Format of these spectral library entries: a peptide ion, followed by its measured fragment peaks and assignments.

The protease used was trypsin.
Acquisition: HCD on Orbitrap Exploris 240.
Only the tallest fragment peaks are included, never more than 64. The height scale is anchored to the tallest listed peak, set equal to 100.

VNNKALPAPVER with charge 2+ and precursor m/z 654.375
138.055 / 7.68
147.113 / 3.35
175.119 / 12.81 <y1>
197.092 / 2.85 <b2-NH3>
204.087 / 4.15
209.093 / 2.88
213.087 / 3.32
214.119 / 12.46 <b2>
225.689 / 19.75
226.119 / 8.37
229.096 / 3.19
243.146 / 11.61 <internal NK>
314.181 / 3.53 <internal NKA>
323.133 / 7.30
328.163 / 4.43 <b3>
340.164 / 4.21
357.187 / 3.47 <internal NNK>
368.161 / 5.06
422.206 / 6.87
439.228 / 3.30 <b4-NH3>
456.263 / 7.15 <b4>
500.284 / 7.50 <y4>
509.280 / 6.68 <b5-H2O>
510.272 / 11.13 <b5-NH3>
527.289 / 15.22 <b5>
548.324 / 4.01
571.318 / 4.75 <y5>
604.840 / 6.10 <y11²⁺>
605.332 / 3.39
623.360 / 5.83 <b6-NH3>
640.378 / 11.90 <b6>
668.372 / 100.00 <y6>
781.456 / 47.75 <y7>
789.413 / 4.71
852.494 / 66.75 <y8>
852.698 / 5.22
947.443 / 3.13
980.591 / 8.62 <y9>
1073.452 / 3.66
1095.620 / 3.52
Probability: 99%

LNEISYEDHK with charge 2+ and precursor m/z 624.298
130.086 / 12.89 <y1-NH3>
136.076 / 23.38 <immonium Y>
147.114 / 25.78 <y1>
157.134 / 13.90
158.553 / 12.37
211.108 / 27.71 <b2-NH3>
216.097 / 13.49 <internal NE-CO>
225.678 / 47.09
225.708 / 26.88
228.135 / 45.12 <b2>
244.094 / 23.83 <internal NE>
250.122 / 14.72
260.878 / 10.67
284.170 / 41.55 <y2>
338.429 / 11.29
357.178 / 43.33 <b3>
399.201 / 15.99 <y3>
567.754 / 18.97 <y9²⁺>
691.301 / 20.08 <y5>
701.427 / 17.03
760.322 / 11.96 <y6-H2O>
778.338 / 100.00 <y6>
891.419 / 37.67 <y7>
1020.465 / 35.21 <y8>
Probability: 99%

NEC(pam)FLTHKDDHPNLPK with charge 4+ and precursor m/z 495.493
171.077 / 11.37
173.129 / 50.54
175.119 / 19.47
181.061 / 12.25
185.056 / 13.70
199.071 / 29.00
201.123 / 29.15
212.104 / 26.03
215.140 / 11.77
216.098 / 44.07 <a2>
226.083 / 19.60 <b2-H2O>
226.154 / 20.18 <y2-H2O>
227.067 / 13.42 <b2-NH3>
233.165 / 13.17
240.135 / 16.42
244.094 / 16.39 <b2>
244.165 / 100.00 <y2>
249.072 / 25.83
284.676 / 66.55 <y5²⁺>
286.086 / 11.47
294.127 / 22.71
314.082 / 11.70
325.188 / 22.71 <internal PNL>
357.250 / 11.21 <y3>
410.719 / 18.27 <y7²⁺>
434.560 / 16.10 <y11³⁺>
437.219 / 11.60
505.283 / 12.52
521.275 / 35.40 <y13³⁺>
532.282 / 12.96 <y9²⁺>
539.277 / 25.98
562.254 / 12.84
568.346 / 67.14 <y5>
573.613 / 15.15
579.289 / 18.71 <y14³⁺>
600.810 / 23.79 <y10²⁺>
611.280 / 20.59
611.958 / 12.62
617.362 / 18.14
618.365 / 28.47
625.372 / 24.46
625.968 / 13.65
640.281 / 12.61
651.334 / 36.82 <y11²⁺>
705.400 / 20.23 <y6>
707.876 / 22.64 <y12²⁺>
713.361 / 12.19
734.326 / 15.80
738.339 / 13.67
746.848 / 12.92
760.347 / 12.06
781.407 / 12.82 <y13²⁺>
787.462 / 16.52
788.471 / 72.22
808.410 / 12.54
808.916 / 16.56
820.408 / 11.12
841.463 / 14.75
873.436 / 22.28
875.424 / 13.16
876.430 / 13.88
878.350 / 24.08
889.514 / 35.06
935.461 / 14.34 <y8>
Probability: 99%